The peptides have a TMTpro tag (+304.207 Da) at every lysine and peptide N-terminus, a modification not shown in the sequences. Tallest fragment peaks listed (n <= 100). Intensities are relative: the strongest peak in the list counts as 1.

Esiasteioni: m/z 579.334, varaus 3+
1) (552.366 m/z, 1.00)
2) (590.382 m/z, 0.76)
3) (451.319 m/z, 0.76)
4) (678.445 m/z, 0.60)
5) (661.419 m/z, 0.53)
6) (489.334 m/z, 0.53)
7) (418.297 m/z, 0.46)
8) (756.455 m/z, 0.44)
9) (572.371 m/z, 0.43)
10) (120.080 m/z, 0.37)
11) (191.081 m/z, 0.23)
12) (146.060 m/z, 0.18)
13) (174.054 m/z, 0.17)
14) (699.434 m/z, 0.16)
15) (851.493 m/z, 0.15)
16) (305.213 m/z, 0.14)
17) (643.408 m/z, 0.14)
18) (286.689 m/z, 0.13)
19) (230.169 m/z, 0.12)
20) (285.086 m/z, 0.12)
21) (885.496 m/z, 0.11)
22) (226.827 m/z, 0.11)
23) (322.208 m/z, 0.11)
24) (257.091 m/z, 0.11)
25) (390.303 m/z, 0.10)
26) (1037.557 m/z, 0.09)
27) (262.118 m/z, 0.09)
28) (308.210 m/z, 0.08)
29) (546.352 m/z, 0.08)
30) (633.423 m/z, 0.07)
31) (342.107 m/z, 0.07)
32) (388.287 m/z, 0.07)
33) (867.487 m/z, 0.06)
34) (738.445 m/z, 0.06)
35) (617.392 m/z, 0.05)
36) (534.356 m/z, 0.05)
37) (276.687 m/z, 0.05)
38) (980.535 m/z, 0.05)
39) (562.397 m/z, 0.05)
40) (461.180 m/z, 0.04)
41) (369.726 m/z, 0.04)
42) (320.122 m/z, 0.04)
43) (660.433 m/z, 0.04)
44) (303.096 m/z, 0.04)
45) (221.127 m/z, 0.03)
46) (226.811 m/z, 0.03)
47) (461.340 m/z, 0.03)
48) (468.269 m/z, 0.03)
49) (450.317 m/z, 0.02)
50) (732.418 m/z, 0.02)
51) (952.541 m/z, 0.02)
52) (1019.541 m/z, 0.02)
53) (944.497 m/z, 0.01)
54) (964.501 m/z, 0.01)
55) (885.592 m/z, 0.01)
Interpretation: LATAW(kyn)EGFTK (very likely)
Modifications: oxidation to kynurenine on W5
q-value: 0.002
Order not fixed by the main ion series: none
Annotated peaks: 120.080 [imm(F)], 262.118 [int. AW(kyn)], 276.687 [y2^2], 305.213 [whole tag], 320.122 [int. W(kyn)E], 369.726 [y4-H2O^2], 390.303 [a1], 418.297 [b1], 451.319 [y1], 461.340 [a2], 489.334 [b2], 534.356 [y2-H2O], 552.366 [y2], 572.371 [b3-H2O], 590.382 [b3], 633.423 [a4], 643.408 [b4-H2O], 661.419 [b4], 699.434 [y3], 738.445 [y4-H2O], 756.455 [y4], 851.493 [b5], 867.487 [y5-H2O], 885.496 [y5], 952.541 [a6], 980.535 [b6], 1019.541 [b7-H2O], 1037.557 [b7]

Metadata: Protease used: trypsin. The instrument used was Orbitrap Fusion Lumos.